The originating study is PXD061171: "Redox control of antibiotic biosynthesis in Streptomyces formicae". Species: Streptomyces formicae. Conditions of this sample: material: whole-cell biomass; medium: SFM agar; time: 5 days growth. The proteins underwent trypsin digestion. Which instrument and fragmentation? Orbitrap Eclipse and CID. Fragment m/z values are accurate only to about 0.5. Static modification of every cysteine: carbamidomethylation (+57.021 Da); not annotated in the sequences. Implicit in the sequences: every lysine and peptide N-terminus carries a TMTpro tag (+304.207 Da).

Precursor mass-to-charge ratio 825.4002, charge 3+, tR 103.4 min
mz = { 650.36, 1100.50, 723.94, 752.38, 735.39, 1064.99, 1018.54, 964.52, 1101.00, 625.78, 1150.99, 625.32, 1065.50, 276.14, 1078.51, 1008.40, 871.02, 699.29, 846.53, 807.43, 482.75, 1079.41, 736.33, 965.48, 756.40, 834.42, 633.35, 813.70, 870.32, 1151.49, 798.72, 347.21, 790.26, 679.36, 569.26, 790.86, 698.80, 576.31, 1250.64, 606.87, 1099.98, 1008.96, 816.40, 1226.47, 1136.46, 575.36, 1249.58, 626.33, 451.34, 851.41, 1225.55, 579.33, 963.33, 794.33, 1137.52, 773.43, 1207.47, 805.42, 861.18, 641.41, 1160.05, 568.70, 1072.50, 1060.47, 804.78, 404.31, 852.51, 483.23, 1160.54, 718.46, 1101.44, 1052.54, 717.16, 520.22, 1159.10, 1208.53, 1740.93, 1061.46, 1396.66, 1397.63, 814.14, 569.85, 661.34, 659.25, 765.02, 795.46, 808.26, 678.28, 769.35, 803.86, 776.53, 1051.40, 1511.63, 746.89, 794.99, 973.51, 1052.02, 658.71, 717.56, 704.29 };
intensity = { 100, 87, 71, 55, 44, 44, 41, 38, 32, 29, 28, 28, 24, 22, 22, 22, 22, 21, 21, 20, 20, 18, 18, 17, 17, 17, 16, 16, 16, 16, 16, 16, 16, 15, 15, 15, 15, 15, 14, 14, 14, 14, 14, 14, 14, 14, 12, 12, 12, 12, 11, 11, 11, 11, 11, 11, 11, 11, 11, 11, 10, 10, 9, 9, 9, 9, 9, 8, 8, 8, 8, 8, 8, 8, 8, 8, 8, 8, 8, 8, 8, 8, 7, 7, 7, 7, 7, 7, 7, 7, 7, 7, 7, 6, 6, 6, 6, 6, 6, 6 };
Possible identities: {"VM(+15.99)GADGIGDLFDEVCDLATR": "99%"}
Mods: oxidation on M2 | Calculated mass: 2473.1790 Da | Share of listed intensity explained: 39% | Backbone bonds with an ion: 16 of 19 | Order not shown by the fragments: M2-A4, G8-D9
Peak labels:
y2+: 276.14
y3+: 347.21
b1+: 404.31
y5+: 575.36
b10++: 625.78
b4+: 679.36
b11++: 699.29
y12-H2O++ or y6-NH3+: 718.46
y6+: 735.39
y6+ iso1: 736.33
y13-H2O++: 746.89
b5-H2O+: 776.53
b5+: 794.33
y7-H2O+: 816.40
y7+: 834.42
b6+: 851.41
b14++: 870.32
y8+: 963.33
b7+: 964.52
b7+ iso1: 965.48
b16++: 1008.40
y9-H2O+: 1060.47
b17++: 1064.99
y9+: 1078.51
y9+ iso1: 1079.41
b18++: 1100.50
b9+: 1136.46
b9+ iso1: 1137.52
b19++: 1150.99
y10+: 1225.55
b10+: 1249.58
b11+: 1396.66
b11+ iso1: 1397.63
b12+: 1511.63